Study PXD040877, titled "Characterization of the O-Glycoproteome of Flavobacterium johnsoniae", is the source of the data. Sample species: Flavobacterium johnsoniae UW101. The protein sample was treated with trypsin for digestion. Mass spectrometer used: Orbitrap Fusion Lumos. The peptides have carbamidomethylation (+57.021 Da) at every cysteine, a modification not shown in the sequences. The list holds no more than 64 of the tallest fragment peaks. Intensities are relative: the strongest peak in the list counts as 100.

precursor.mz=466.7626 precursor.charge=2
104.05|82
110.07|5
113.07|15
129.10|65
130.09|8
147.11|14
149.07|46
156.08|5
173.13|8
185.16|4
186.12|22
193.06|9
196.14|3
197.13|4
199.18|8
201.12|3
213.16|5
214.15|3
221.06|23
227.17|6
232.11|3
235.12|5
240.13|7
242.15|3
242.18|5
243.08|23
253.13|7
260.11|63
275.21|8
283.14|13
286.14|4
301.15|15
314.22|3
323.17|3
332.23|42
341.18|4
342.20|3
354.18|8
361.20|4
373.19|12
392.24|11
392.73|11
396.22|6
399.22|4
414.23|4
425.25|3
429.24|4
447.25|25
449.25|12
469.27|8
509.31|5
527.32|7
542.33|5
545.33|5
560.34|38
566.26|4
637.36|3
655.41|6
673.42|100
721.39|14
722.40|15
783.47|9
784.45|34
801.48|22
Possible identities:
  MQLLDGKK - 0.99
Monoisotopic mass: 931.5161 Da | Intensity explained: 71% | Cleavages seen: 7 of 7 | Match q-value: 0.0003 | Protein match: Bifunctional protein FolD (folD, A5FNE3) | Protein positions: 1-8 | Measured neutral mass: 931.511 Da
Annotated peaks: immonium M 104.05, y1-H2O 129.10, y1-NH3 130.09, y1 147.11, int(GK) 186.12, int(LL-CO) 199.18, int(QL-CO) 214.15, int(LL) 227.17, a2 232.11, int(QL) 242.15, b2-NH3 243.08, b2 260.11, y2 275.21, int(LDG) 286.14, int(DGK) 301.15, y3-H2O 314.22, y3 332.23, int(LLD) 342.20, b3 373.19, y7-H2O++ 392.24, y7-NH3++ 392.73, int(LLDG) 399.22, int(LDGK) 414.23, y4-H2O 429.24, y4 447.25, y5-H2O 542.33, y5 560.34, y6-H2O 655.41, y6 673.42, y7-H2O 783.47, y7-NH3 784.45, y7 801.48